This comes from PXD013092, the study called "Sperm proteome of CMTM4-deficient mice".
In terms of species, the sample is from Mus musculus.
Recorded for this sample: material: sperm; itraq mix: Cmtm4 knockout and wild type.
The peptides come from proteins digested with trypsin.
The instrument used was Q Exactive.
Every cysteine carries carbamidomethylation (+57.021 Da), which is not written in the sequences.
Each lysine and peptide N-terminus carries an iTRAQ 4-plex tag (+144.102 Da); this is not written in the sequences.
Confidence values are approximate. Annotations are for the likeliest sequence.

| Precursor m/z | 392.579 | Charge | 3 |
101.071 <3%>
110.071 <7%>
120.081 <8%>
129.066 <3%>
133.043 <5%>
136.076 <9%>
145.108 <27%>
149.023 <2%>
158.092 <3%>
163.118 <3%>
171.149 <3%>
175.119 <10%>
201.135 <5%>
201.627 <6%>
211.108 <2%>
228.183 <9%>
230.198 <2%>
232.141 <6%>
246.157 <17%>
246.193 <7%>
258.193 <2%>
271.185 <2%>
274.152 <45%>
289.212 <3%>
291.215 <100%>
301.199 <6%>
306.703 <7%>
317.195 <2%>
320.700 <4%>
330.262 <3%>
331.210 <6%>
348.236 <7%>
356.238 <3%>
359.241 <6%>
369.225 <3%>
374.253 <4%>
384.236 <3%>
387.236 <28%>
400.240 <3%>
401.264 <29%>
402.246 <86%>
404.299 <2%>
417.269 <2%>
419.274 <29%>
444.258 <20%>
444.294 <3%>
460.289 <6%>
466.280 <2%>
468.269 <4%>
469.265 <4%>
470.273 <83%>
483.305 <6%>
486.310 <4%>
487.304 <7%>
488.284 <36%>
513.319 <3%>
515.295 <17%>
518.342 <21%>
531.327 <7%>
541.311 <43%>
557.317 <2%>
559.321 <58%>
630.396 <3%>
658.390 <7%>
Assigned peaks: y1 291.22 | y2 419.27 | y3 518.34 | b1 274.15 | b2 387.24 | b3 488.28 | b4 559.32 | b5 658.39 | y2-H2O 401.26 | y2-NH3 402.25 | y2-NH3²⁺ 201.63 | b2-H2O 369.23 | b3-H2O 470.27 | b4-H2O 541.31 | a1 246.16 | a2 359.24 | a3 460.29 | a4 531.33 | a5 630.40 | imm(Q) 101.07 | intact tag 145.11
Candidate sequences:
1. ELTAVVQK (confidence 99%)
Modified residues: only the fixed ones
Formula: C47[13C]6H94N12[15N]2O15
Calculated monoisotopic mass: 1174.7165 Da
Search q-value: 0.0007
Protein: Small ribosomal subunit protein uS3 (Rps3, P62908)
Location: 68-75
Stretches of unproven order: none